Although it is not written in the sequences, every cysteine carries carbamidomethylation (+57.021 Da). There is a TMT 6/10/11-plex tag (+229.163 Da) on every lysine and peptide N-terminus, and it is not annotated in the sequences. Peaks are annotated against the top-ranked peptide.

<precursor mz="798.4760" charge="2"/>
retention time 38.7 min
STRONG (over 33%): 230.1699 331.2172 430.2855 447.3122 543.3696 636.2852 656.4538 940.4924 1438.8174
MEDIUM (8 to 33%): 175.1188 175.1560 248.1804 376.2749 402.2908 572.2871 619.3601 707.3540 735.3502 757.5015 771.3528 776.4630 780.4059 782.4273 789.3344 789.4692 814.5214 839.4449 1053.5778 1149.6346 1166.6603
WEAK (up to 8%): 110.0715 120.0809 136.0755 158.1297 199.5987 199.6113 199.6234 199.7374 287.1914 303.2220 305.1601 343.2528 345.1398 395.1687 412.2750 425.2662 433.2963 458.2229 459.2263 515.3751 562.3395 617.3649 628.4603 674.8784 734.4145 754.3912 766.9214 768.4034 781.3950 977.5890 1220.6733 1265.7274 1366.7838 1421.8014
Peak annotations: 376.27 is y1 +K; 447.31 is y2 +A; 562.34 is y3 +D; 619.36 is y4 +G; 782.43 is y5 +Y; 839.44 is y6 +G; 940.49 is y7 +T; 1053.58 is y8 +L; 1166.66 is y9 +L; 1265.73 is y10 +V; 331.22 is b1 +T; 430.29 is b2 +V; 543.37 is b3 +L; 656.45 is b4 +L; 757.50 is b5 +T; 814.52 is b6 +G; 977.59 is b7 +Y; 1149.63 is b9 +GD; 1220.67 is b10 +A; 412.28 is b2-H2O; 303.22 is a1; 402.29 is a2; 515.38 is a3; 628.46 is a4; 789.47 is precursor-H2O^2; 136.08 is immonium Y; 230.17 is intact tag
Rank 1: TVLLTGYGDAK
Conf.: almost certain, 99%
Modified residues: only the fixed ones
Precursor mass error: +2.4 ppm
Share of listed intensity explained: 63%
Residues whose order the peaks leave open: none

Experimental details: organism=Oceanidesulfovibrio marinus. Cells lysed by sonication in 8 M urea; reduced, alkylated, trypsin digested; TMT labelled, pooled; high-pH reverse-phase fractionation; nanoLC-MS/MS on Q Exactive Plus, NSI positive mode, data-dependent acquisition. Sample details: run type: fraction series; strain: CS1; material: cells. Proteins were cut into peptides with trypsin. Instrument: Q Exactive Plus (fragmentation by HCD).